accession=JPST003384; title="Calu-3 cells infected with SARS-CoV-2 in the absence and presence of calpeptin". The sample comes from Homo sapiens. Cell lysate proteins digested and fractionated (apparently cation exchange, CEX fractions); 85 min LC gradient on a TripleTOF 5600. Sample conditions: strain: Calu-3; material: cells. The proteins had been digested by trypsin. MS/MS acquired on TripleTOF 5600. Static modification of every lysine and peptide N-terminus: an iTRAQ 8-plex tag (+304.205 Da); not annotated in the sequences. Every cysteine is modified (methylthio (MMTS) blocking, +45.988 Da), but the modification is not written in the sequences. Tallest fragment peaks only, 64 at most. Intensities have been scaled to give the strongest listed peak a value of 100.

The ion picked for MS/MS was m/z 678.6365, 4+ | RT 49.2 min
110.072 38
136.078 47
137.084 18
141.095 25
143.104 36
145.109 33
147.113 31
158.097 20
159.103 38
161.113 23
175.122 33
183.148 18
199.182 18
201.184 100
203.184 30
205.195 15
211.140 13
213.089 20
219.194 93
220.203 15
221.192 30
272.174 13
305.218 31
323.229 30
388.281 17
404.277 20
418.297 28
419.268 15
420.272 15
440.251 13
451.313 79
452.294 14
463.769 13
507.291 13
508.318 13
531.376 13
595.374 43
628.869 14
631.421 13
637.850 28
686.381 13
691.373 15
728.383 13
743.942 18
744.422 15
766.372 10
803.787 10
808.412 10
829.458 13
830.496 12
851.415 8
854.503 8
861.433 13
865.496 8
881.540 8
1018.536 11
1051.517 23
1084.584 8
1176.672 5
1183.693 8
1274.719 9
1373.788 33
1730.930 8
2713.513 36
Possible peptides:
1. NSDRTPLVSVLLEGPPHSGK: highly likely, 90%
Mods: only the fixed ones | Calculated mass: 2710.5227 Da | Mass error: -2.2 ppm | Share of listed intensity explained: 19% | Cleavages seen: 6 of 19 | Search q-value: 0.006 | Neutral mass: 2710.517 Da | Residues the ladder does not order: N1-S9, L12-G14, P15-H17, S18-G19
Annotation: 110.072 (imm H), 451.313 (y(1)), 463.769 (y(6) 2+), 595.374 (y(3)), 637.850 (b(9) 2+), 743.942 (b(11) 2+), 861.433 (b(5)-NH3), 1274.719 (b(9)), 1373.788 (b(10))